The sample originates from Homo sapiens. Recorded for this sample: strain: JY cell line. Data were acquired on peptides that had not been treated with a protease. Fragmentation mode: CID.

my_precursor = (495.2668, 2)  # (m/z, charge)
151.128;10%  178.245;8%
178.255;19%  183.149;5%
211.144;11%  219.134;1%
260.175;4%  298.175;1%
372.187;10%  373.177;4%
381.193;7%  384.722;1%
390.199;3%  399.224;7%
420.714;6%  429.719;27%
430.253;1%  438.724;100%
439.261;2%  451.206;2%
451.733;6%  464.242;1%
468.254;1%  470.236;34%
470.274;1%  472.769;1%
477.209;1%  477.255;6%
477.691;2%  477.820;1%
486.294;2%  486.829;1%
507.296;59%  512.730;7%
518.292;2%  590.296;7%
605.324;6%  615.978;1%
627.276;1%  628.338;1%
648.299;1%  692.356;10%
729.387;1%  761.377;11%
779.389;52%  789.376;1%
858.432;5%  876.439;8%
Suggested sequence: LPSSSRTEI (confident, 99%)
Elemental formula: C41H72N12O16
Error: +0.1 ppm
Explained intensity: 56%
Protein match: Protein-tyrosine kinase 2-beta (PTK2B, Q14289)
Location: 931-939
Taxon: Homo sapiens
Residues whose order the peaks leave open: none
Peak identities: 183.15 a2+ | 211.14 b2+ | 298.18 b3+ | 381.19 y7-H2O++ | 390.20 y7++ | 420.71 b8-H2O++ | 429.72 b8++ | 438.72 y8++ | 518.29 y4+ | 605.32 y5+ | 628.34 b6+ | 692.36 y6+ | 729.39 b7+ | 761.38 y7-H2O+ | 779.39 y7+ | 858.43 b8+ | 876.44 y8+